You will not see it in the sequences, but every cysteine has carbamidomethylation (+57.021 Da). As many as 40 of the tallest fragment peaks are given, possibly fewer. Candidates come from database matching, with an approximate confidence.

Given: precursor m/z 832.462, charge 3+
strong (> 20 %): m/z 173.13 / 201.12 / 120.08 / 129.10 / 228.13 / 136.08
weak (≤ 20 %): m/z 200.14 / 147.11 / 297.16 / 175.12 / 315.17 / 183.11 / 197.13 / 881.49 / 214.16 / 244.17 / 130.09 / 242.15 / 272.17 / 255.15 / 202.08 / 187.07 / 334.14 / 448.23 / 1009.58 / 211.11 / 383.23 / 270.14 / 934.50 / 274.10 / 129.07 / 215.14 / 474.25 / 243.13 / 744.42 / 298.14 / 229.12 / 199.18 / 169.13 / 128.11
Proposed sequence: SILNSLSGEELETLKHDLQQLK (85%)
Mods: none
Formula: C108H183N29O38
Calculated monoisotopic mass: 2494.3279 Da
Matched intensity: 50%
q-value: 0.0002
Protein's organism: Felis catus
Order not shown by the fragments: S1-I2, L3-L6, S7-L14, D17-L21
Peaks accounted for: 129.10 y1-H2O+, 130.09 y1-NH3+, 147.11 y1+, 173.13 a2+, 183.11 b2-H2O+, 201.12 b2+, 274.10 SGE internal, 297.16 LNS-H2O internal, 315.17 LNS internal, 744.42 y6+, 881.49 y7+, 934.50 y16++, 1009.58 y8+

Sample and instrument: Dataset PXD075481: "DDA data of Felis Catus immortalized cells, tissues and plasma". The sample is from Felis catus. Conditions of this sample: material: brain tissue; health: healthy. Proteolysis was carried out with trypsin. The measurements used Q Exactive HF as the mass spectrometer and HCD for fragmentation.